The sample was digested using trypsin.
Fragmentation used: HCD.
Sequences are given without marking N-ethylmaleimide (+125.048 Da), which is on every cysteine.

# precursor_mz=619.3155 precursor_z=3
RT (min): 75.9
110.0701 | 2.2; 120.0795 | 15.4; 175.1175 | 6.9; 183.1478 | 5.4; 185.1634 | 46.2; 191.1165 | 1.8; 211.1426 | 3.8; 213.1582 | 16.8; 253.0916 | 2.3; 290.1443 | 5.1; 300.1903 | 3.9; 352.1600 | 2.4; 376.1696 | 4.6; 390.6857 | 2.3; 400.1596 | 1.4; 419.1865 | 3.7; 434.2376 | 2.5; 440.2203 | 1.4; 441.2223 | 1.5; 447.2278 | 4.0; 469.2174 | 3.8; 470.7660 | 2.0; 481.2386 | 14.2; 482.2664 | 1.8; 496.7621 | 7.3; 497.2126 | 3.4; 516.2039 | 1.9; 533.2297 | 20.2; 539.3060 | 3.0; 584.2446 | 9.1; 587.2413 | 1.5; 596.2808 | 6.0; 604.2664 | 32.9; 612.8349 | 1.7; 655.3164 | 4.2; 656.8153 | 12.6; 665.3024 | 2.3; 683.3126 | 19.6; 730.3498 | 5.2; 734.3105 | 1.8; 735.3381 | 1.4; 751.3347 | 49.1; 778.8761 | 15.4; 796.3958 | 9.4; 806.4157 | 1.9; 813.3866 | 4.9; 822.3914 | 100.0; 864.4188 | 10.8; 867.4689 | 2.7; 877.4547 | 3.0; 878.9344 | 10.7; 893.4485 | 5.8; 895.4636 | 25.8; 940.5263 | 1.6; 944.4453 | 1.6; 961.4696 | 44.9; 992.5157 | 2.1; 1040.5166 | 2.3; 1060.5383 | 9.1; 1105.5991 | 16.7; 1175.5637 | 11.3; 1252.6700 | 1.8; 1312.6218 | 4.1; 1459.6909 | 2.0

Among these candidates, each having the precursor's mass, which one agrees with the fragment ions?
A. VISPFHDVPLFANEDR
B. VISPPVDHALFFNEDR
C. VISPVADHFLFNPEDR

VISPFHDVPLFANEDR, choice A. Matched b and y ions by option: 27 for A, 11 for B and 10 for C.

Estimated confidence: high, 95%
Also possible: IVSPFHDVPLFANEDR - very low, 5%
Assignments (top candidate):
110.07  Imm-H
120.08  Imm-F
175.12  y1+
183.15  PL-CO internal
185.16  a2+
211.14  PL internal
213.16  b2+
253.09  HD internal
290.14  y2+
300.19  b3+
352.16  HDV internal
376.17  y6++
400.16  FHD internal
419.19  y3+
469.22  SPFH internal
481.24  y8++
496.76  b9++
497.21  PFHD internal
516.20  y4-NH3+
533.23  y4+
587.24  y5-NH3+
596.28  PFHDV internal
604.27  y5+
656.82  y11++
730.35  y12++
734.31  y6-NH3+
751.33  y6+
778.88  y13++
796.40  b7+
813.39  y14-H2O++
822.39  y14++
864.42  y7+
867.47  a8+
877.45  b8-H2O+
878.93  y15++
895.46  b8+
944.45  y8-NH3+
961.47  y8+
992.52  b9+
1060.54  y9+
1105.60  b10+
1175.56  y10+
1252.67  b11+
1312.62  y11+
1459.69  y12+